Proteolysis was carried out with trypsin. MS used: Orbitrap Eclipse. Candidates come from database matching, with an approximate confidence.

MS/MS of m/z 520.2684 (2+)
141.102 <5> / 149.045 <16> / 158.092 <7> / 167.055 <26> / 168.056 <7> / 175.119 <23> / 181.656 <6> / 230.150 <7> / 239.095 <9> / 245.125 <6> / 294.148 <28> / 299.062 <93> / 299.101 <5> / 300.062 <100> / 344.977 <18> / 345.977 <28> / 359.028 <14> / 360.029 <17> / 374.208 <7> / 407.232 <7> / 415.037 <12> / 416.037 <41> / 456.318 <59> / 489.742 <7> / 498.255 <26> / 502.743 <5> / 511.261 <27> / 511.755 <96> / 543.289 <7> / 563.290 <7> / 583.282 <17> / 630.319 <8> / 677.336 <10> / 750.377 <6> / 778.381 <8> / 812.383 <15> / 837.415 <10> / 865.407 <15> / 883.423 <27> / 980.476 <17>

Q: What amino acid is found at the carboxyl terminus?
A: R = arginine.

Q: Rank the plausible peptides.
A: RASTFNTSR (secure, 99%)

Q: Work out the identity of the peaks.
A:
| m/z | ion |
|---|---|
| 158.092 | y1-NH3 |
| 175.119 | y1 |
| 245.125 | y2-NH3 |
| 511.261 | p-H2O^2+ |
| 511.755 | p-NH3^2+ |
| 563.290 | b5 |
| 677.336 | b6 |
| 778.381 | b7 |
| 812.383 | y7 |
| 837.415 | a8 |
| 865.407 | b8 |
| 883.423 | y8 |

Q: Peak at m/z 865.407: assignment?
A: The m/z 865.407 peak is b8, meaning the first 8 residues (RASTFNTS), charge 1+.

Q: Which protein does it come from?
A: GDP-mannose 4,6-dehydratase (gmdA, P71790), residues 34 to 42.

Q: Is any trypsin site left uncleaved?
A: 1: after R1.